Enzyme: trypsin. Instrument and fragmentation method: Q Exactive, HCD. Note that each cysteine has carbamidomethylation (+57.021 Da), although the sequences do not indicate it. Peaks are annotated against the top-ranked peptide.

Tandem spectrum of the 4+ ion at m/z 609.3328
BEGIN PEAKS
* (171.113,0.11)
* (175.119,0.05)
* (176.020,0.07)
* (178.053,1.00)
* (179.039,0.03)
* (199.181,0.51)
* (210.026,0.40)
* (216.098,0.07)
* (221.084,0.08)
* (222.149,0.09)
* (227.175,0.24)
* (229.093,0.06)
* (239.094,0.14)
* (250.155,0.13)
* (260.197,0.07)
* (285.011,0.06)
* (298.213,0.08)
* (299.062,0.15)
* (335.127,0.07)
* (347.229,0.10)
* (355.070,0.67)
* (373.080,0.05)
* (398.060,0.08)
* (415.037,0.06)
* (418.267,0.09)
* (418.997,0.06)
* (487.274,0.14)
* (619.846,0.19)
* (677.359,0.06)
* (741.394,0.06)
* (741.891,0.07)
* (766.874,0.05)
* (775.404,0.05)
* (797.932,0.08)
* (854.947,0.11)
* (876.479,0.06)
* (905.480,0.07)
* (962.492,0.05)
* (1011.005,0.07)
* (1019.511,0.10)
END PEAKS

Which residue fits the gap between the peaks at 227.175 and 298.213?
Here the gap is 71.038, a match for alanine (A) with its residue mass of 71.037.

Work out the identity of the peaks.
260.197,y2 +LK
347.229,y3 +S
418.267,y4 +A
619.846,y11++
677.359,y12++ +D
741.394,y13++ +Q
797.932,y14++ +L
854.947,y15++ +N
905.480,y16++ +T
962.492,y17++ +N
1019.511,y18++ +N
227.175,b2 +LL
298.213,b3 +A
1011.005,y18-NH3++
199.181,a2
741.891,y13++ M+1

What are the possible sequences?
{"LLAVNNTNLQDVRHEEAVASLK": "near certain"}

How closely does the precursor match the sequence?
The theoretical value, m/z 609.3317, yields a relative error of +1.8 ppm.

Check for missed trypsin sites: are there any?
1: after R13.

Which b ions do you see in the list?
b2 and b3.

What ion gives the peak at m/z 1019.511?
m/z 1019.511, ion y18++, the last 18 residues (NNTNLQDVRHEEAVASLK), charge 2+.